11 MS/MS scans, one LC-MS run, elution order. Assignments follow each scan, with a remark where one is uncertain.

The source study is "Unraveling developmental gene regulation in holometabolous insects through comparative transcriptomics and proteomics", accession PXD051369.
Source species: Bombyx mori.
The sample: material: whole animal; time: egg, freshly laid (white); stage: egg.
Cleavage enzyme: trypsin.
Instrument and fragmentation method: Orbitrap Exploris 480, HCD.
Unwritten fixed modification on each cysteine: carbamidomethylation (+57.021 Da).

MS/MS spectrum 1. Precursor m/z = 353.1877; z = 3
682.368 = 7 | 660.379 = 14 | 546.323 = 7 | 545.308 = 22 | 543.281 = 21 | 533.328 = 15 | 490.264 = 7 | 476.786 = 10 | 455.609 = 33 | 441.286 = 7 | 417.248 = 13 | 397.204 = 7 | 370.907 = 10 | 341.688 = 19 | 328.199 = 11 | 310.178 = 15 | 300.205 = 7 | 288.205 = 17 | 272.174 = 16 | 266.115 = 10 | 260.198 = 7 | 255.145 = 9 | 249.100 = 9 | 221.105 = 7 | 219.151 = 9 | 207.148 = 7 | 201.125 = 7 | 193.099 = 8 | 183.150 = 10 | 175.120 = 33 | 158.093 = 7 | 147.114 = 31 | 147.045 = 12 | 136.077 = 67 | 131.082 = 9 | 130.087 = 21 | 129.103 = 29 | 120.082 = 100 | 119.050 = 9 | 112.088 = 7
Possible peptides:
- FVEHQIER (prob. 0.99)
Mods: none
Formula: C47H72N14O14
Precursor mass error: +5.7 ppm
Backbone bonds with an ion: 4 of 7
Species: Bombyx mori
Fragment assignments:
112.088  imm. R-NH3
120.082  imm. F
158.093  y1-NH3
175.120  y1
219.151  a2
341.688  y5++
397.204  y6-H2O++
417.248  y3
545.308  y4
682.368  y5

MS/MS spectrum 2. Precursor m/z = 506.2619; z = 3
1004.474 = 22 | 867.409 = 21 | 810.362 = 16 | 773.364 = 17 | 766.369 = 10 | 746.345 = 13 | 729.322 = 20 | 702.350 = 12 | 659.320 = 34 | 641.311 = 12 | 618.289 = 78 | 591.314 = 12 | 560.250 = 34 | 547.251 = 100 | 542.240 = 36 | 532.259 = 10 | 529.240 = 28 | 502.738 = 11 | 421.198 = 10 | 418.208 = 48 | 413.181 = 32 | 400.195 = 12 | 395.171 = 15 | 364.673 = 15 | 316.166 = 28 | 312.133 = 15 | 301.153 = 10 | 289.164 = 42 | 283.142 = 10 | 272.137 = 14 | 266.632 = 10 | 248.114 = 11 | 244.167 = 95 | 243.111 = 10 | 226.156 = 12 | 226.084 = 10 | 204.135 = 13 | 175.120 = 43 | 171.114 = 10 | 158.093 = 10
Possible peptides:
- LGGSVVHTDATSSSAK (prob. 0.90)
Mods: none
Formula: C62H105N19O25
Precursor mass error: +7.2 ppm
Backbone bonds with an ion: 5 of 15
Species: Bombyx mori
Fragment assignments:
171.114  b2
502.738  y10++
641.311  b14-H2O++
702.350  y15++
766.369  y8
867.409  y9
1004.474  y10
Likely also present: SSHTFVNQAEENR, charge 3, m/z 506.91; its peaks: y1 175.120, y2 289.164, b3 312.133, b4 413.181, y3 418.208, y4 547.251, b5 560.250, y5 618.289, b6 659.320, y6 746.345, b7 773.364

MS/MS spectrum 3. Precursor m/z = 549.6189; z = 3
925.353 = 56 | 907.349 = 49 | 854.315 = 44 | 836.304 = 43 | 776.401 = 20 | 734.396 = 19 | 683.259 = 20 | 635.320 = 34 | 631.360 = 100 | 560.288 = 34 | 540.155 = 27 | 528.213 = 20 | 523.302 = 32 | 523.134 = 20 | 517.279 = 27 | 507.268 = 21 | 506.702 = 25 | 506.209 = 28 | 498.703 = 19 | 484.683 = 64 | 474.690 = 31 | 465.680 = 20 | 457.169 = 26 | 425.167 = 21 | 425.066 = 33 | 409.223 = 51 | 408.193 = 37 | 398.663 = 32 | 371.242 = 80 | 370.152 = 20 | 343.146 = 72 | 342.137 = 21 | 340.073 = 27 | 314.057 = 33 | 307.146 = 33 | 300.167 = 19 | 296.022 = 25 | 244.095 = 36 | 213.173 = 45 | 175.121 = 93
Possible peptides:
- AGDYKIQHVQVTCK (prob. 0.90)
Mods: only the fixed ones
Formula: C71H115N21O22S
Precursor mass error: +6.2 ppm
Backbone bonds with an ion: 7 of 13
Fragment assignments:
244.095  b3
307.146  y2
408.193  y3
507.268  y4
635.320  y5
734.396  y6
776.401  b7

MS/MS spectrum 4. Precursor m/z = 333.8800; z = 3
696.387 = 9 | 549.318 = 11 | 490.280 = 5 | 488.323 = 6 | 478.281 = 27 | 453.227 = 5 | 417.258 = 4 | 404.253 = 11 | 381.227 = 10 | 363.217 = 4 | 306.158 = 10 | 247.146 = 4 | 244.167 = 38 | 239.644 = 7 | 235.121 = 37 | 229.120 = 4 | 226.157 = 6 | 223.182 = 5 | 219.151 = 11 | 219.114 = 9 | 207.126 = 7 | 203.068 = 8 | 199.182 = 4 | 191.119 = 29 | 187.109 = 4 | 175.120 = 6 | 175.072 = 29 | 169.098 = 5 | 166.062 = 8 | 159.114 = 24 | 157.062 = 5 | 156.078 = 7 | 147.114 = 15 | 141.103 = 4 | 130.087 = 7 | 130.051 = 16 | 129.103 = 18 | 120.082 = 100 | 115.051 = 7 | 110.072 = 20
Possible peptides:
- ILDAVVNKK (prob. 0.90)
Mods: none
Formula: C45H82N12O13
Precursor mass error: +5.7 ppm
Backbone bonds with an ion: 2 of 8
Species: Bombyx mori
Fragment assignments:
129.103  y1-H2O
130.087  y1-NH3
147.114  y1
199.182  a2
488.323  y4
Likely also present: DSVFAPHPK, charge 3, m/z 333.18; its peaks: b2 203.068, y2 244.167, y3 381.227, y4 478.281, y5 549.318, y6 696.387

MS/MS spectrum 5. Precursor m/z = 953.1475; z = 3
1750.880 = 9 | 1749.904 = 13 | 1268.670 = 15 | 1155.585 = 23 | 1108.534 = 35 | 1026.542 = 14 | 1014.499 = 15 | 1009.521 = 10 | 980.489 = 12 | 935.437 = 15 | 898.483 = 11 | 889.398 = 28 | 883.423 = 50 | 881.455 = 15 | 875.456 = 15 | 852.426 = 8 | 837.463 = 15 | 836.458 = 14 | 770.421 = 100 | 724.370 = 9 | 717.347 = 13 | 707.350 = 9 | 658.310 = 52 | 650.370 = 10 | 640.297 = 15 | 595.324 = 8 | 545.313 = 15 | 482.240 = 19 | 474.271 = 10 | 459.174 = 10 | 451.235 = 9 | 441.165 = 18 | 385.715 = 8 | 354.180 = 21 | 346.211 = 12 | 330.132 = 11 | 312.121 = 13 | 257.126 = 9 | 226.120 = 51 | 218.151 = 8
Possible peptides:
- [Acetyl]-ADTEKAPQPQPQQQLEQQPQAQQAK (prob. 0.99)
Mods: acetylation on the N-terminus
Formula: C120H193N37O44
Precursor mass error: +7.2 ppm
Backbone bonds with an ion: 14 of 24
Fragment assignments:
218.151  y2
226.120  PQ internal
257.126  QQ internal
312.121  b3-H2O
330.132  b3
346.211  y3
354.180  QPQ internal
385.715  y7++
441.165  b4-H2O
451.235  PQPQ internal
459.174  b4
474.271  y4
482.240  QPQQ internal
545.313  y5
595.324  PQQQL internal
640.297  b6-H2O
658.310  b6
707.350  PQPQQQ internal
724.370  PQQQLE internal
770.421  y7
875.456  y15++
881.455  y8-NH3
883.423  b8
898.483  y8
980.489  b17++
1009.521  y9-NH3
1026.542  y9
1108.534  b10
1155.585  y10
1268.670  y11
1749.904  y15

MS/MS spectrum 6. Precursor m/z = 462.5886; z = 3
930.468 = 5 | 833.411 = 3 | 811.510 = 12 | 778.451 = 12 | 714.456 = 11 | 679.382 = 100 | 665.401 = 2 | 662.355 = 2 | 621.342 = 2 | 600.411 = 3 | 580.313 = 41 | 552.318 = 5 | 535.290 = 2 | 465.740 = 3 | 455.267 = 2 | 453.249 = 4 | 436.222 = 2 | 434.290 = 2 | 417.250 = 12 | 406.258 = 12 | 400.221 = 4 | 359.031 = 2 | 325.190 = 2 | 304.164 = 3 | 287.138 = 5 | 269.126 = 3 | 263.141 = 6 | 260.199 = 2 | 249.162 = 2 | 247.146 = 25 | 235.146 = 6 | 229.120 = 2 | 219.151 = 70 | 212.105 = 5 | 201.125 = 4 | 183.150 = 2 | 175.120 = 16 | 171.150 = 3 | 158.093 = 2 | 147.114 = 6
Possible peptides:
- VEVKPPDGLEFR (prob. 0.85)
Mods: none
Formula: C63H100N16O19
Precursor mass error: +6.4 ppm
Backbone bonds with an ion: 5 of 11
Species: Bombyx mori
Fragment assignments:
158.093  y1-NH3
175.120  y1
201.125  a2
229.120  b2
465.740  y8++
621.342  y5
833.411  y7
930.468  y8
Likely also present: IPNLQVIK, charge 2, m/z 462.80; its peaks: y1 147.114, y2 260.199, b3 325.190, y5 600.411, b6 665.401, y6 714.456, y7 811.510

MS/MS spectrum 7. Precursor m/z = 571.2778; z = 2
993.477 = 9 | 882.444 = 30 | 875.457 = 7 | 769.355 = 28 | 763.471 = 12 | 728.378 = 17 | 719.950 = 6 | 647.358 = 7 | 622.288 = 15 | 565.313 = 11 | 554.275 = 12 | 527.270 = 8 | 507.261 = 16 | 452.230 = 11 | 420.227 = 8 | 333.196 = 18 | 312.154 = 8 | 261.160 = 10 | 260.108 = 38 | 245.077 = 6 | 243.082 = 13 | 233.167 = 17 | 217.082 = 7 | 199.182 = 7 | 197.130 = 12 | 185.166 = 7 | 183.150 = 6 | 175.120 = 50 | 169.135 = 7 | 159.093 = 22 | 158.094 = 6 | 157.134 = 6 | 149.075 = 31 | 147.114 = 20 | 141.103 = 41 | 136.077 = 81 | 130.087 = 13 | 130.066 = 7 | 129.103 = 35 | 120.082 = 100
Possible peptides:
- MQIFDSSWK (prob. 0.90)
Mods: none
Formula: C52H76N12O15S
Precursor mass error: +12.0 ppm
Backbone bonds with an ion: 7 of 8
Species: Bombyx mori
Fragment assignments:
120.082  imm. F
129.103  y1-H2O
130.087  y1-NH3
147.114  y1
159.093  imm. W
233.167  IF-CO internal
243.082  b2-NH3
260.108  b2
261.160  IF internal
333.196  y2
420.227  y3
507.261  y4
622.288  y5
769.355  y6
882.444  y7
993.477  y8-NH3

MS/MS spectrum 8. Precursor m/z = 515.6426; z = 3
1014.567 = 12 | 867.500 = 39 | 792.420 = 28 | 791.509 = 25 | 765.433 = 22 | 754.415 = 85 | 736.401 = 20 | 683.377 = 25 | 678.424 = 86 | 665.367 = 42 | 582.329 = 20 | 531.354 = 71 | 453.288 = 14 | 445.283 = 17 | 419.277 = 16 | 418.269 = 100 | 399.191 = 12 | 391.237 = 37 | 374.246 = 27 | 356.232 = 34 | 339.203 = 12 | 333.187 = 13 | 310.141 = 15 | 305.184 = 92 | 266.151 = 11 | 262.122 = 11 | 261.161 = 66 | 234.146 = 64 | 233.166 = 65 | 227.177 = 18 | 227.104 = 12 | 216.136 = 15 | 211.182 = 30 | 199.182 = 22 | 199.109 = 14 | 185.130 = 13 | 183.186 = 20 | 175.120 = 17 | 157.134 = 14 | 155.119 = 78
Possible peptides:
- KLNPETALFIIASK (prob. 0.99)
Mods: none
Formula: C72H121N17O20
Precursor mass error: +5.6 ppm
Backbone bonds with an ion: 10 of 13
Species: Bombyx mori
Fragment assignments:
157.134  AL-CO internal
185.130  AL internal
199.109  PE-CO internal
199.182  II-CO internal
216.136  y2-H2O
227.104  PE internal
227.177  II internal
233.166  LF-CO internal
234.146  y2
261.161  LF internal
305.184  y3
333.187  b6-H2O++
339.203  b3-NH3
356.232  b3
374.246  LFI internal
399.191  PETA internal
418.269  y4
445.283  ALFI internal
453.288  b4
531.354  y5
582.329  b5
665.367  b6-H2O
678.424  y6
683.377  b6
736.401  b7-H2O
754.415  b7
791.509  y7
867.500  b8
1014.567  b9

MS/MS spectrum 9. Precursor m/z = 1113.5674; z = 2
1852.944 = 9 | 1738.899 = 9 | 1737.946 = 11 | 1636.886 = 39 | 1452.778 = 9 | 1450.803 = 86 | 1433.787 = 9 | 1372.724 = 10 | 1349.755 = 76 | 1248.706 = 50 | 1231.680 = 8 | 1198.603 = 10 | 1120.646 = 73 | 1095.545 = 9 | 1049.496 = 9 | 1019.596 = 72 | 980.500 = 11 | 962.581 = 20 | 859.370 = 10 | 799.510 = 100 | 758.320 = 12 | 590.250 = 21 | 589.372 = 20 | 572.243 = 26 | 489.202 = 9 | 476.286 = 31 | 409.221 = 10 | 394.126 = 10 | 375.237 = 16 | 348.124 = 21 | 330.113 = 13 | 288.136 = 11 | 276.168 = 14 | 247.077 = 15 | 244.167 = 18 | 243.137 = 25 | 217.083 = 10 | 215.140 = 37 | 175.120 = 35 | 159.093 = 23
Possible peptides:
- EIMDTWTTQTGYPILTVTR (prob. 0.99)
Mods: none
Formula: C99H156N24O32S
Precursor mass error: +7.4 ppm
Backbone bonds with an ion: 16 of 18
Species: Bombyx mori
Fragment assignments:
159.093  imm. W
175.120  y1
215.140  a2
217.083  DT internal
243.137  b2
247.077  MD internal
276.168  y2
288.136  TW internal
330.113  MDT-H2O internal
348.124  MDT internal
375.237  y3
476.286  y4
489.202  b4
572.243  b5-H2O
589.372  y5
590.250  b5
758.320  b6-H2O
799.510  y7
859.370  b7-H2O
962.581  y8
1019.596  y9
1120.646  y10
1231.680  y11-NH3
1248.706  y11
1349.755  y12
1433.787  y13-NH3
1450.803  y13
1636.886  y14
1737.946  y15
1852.944  y16

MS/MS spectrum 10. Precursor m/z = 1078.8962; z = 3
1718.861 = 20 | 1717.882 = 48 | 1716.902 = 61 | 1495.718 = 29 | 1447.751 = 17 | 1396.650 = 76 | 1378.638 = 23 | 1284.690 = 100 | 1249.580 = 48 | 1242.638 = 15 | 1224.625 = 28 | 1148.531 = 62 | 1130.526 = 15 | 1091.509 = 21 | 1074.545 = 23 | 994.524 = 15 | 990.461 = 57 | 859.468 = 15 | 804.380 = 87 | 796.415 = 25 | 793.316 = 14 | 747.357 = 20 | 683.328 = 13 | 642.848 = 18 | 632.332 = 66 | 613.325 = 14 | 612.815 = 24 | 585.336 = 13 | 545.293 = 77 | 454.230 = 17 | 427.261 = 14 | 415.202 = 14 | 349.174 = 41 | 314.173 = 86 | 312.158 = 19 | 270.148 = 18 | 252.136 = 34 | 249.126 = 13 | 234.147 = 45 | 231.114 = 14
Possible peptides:
- IPIEVEDPTFTIYPATYPLSETPDELKR (prob. 0.90)
Mods: none
Formula: C149H228N32O48
Precursor mass error: +8.8 ppm
Backbone bonds with an ion: 7 of 27
Fragment assignments:
252.136  PAT-H2O internal
270.148  PAT internal
642.848  y11++
683.328  PIEVED internal
796.415  b7
994.524  b9
1074.545  y9
1224.625  b11-H2O
1242.638  b11
1284.690  y11
1447.751  y12
1716.902  y15
Likely also present: VVDLSASFEGSQDQNYVFTGTWGDSPVDSK, charge 3, m/z 1079.17; its peaks: y2 234.147, b3 314.173, y3 349.174, b4 427.261, y5 545.293, y6 632.332, y7 747.357, y8 804.380, y9 990.461, y10 1091.509, y11 1148.531, y12 1249.580, y13 1396.650, y14 1495.718

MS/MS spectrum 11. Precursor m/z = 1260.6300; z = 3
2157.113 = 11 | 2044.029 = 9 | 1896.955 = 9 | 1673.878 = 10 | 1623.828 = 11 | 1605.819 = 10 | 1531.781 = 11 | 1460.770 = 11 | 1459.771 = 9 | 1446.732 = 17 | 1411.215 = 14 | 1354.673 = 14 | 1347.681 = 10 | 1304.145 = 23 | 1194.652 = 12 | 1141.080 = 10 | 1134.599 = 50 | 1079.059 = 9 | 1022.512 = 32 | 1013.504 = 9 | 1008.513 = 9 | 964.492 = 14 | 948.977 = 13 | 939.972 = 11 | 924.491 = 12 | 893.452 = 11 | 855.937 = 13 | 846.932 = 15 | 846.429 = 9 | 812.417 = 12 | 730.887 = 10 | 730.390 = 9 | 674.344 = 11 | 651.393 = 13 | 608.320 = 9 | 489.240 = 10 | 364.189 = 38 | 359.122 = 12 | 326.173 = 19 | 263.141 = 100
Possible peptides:
- LVDQDFGLALTPNDMLAAVACPVLSEDYFRPWR (prob. 0.60)
Fragment assignments:
924.491  y6
1141.080  y19++
1304.145  y22++
1354.673  y23++
1411.215  y24++
1446.732  y25++
1531.781  y27++